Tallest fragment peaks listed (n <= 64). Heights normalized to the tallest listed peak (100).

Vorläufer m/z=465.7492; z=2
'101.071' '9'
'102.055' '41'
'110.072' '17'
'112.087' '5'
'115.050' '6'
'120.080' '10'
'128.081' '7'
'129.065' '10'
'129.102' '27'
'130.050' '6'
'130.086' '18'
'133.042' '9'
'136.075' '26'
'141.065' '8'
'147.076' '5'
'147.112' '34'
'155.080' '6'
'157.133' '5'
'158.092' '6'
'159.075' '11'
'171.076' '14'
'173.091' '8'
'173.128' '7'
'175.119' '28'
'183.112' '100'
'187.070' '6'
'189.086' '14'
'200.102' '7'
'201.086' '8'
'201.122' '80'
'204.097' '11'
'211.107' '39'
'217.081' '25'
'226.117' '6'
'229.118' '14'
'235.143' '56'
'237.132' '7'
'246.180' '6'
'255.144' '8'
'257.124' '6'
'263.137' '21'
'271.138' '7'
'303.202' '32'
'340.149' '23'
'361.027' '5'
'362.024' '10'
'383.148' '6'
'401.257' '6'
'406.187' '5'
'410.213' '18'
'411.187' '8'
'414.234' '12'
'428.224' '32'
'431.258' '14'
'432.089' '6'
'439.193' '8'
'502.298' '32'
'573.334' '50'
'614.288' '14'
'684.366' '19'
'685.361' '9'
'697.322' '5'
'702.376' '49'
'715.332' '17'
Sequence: EVEAAQGVK (very strong, 99%)
Chemical formula: C39H67N11O15
Precursor error: +2.2 ppm
Share of listed intensity explained: 48%
Bond coverage: 7 of 8
Source protein: Eukaryotic translation initiation factor 5B (EIF5B, O60841)
Position in protein: 924-932
Organism: Homo sapiens
Neutral mass: 929.484 Da
Order taken from the database: E1-V2
Fragment ions: 201.12 -> a2, 573.33 -> y6, 702.38 -> y7, 102.06 -> a1, 211.11 -> b2-18, 147.11 -> y1, 502.30 -> y5, 303.20 -> y3, 129.10 -> y1-18, 340.15 -> b3-18, 684.37 -> y7-18, 130.09 -> y1-17, 229.12 -> b2, 431.26 -> y4, 414.23 -> y4-17, 101.07 -> Q immonium, 411.19 -> b4-18, 201.09 -> int(EA), 173.09 -> int(EA-28), 271.14 -> int(AAQ), 200.10 -> int(AQ), 246.18 -> y2, 257.12 -> int(AQG)

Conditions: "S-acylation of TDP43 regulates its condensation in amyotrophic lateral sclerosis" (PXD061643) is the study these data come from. The biological material was derived from Homo sapiens. Sample details: strain: SH-SY5Y; material: cells; genotype: TurboID-TDP43 C244A mutant; extract: streptavidin pull-down. Enzyme used for proteolysis: trypsin. The fragmentation method was HCD, and the measurements were made on Q Exactive.